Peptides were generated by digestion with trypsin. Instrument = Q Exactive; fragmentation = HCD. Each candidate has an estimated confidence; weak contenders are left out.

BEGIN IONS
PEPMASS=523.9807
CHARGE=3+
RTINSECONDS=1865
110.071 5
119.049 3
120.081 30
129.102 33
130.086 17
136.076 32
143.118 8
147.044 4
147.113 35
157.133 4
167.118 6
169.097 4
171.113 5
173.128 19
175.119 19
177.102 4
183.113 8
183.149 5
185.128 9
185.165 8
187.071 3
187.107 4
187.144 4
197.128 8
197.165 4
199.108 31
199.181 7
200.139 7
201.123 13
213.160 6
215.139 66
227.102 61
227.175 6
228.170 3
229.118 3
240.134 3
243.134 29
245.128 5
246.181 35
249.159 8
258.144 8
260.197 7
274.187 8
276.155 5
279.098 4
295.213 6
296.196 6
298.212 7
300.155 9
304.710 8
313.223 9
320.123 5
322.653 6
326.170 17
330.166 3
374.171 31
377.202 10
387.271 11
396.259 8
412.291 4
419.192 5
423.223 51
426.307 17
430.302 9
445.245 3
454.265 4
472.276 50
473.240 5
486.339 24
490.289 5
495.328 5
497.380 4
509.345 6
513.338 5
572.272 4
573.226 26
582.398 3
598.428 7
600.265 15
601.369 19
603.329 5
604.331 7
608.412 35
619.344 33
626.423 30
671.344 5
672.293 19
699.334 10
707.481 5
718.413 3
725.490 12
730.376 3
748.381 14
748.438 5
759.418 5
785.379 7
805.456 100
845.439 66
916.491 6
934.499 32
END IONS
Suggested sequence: KALLVTVPEFPEVK
Reliability: 99%
Close rivals: none
Mods: none
Formula: C75H124N16O20
Monoisotopic mass: 1568.9178 Da
Precursor mass error: +1.6 ppm
Cleavages seen: 10 of 13
From protein: Iron-containing alcohol dehydrogenase (Cthe_0394, A3DCF3)
Residues whose order the peaks leave open: K1-A2, V5-T6, P11-E12
Peak assignments:
845.439	y(7)
423.223	y(7)++
472.276	y(4)
147.113	y(1)
246.181	y(2)
608.412	b(6)-H2O
129.102	y(1)-H2O
619.344	y(5)
374.171	int. PEF
626.423	b(6)
120.081	Imm-F
326.170	int. VPE
426.307	b(4)
130.086	y(1)-NH3
600.265	int. PEFPE
748.381	y(6)
725.490	b(7)
699.334	int. PEFPEV
313.223	b(3)
304.710	b(6)-H2O++
183.113	b(2)-NH3
298.212	int. ALL
598.428	a(6)
200.139	b(2)
295.213	b(3)-H2O
296.196	b(3)-NH3
707.481	b(7)-H2O
473.240	int. VPEF
454.265	y(4)-H2O
228.170	y(2)-H2O
730.376	y(6)-H2O